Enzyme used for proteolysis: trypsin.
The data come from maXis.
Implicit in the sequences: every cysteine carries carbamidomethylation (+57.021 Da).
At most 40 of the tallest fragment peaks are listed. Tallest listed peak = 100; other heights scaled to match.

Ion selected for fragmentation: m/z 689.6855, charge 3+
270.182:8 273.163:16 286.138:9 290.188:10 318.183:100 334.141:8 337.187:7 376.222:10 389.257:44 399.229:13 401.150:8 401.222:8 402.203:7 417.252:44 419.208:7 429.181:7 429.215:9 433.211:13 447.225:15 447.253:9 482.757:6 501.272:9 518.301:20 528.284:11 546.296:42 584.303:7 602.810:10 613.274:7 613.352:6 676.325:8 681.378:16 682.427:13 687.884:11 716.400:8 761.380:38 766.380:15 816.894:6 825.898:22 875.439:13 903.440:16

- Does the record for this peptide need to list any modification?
  Yes, record oxidation on M8 and oxidation on M14.

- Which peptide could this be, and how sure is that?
  FGIVEGLM[Oxidation]TTVHAM[Oxidation]TATQK
Estimated confidence: near certain, 99%

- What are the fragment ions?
  y3 376.222
y7 766.380
y8 903.440
y11 2+ 602.810
y12 2+ 676.325
y14 2+ 761.380
y15 2+ 825.898
y16 2+ 875.439
b3 318.183
b4 417.252
b5 546.296
b7 716.400
y15-H2O 2+ 816.894
b5-H2O 528.284
a3 290.188
a4 389.257
a5 518.301
internal GIV 270.182
internal GIVE 399.229
internal TATQ 402.203

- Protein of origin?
  Glyceraldehyde-3-phosphate dehydrogenase 2, cytosolic (GAPC, P08477), residues 138 to 156.

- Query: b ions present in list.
  b3, b4, b5 and b7.

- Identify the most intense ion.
  Assignment for m/z 318.183: b3, i.e. the first 3 residues (FGI), charge 1+.

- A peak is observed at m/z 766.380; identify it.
  The peak at m/z 766.380 is assigned to y7, which represents the last 7 residues (AMTATQK), charge 1+.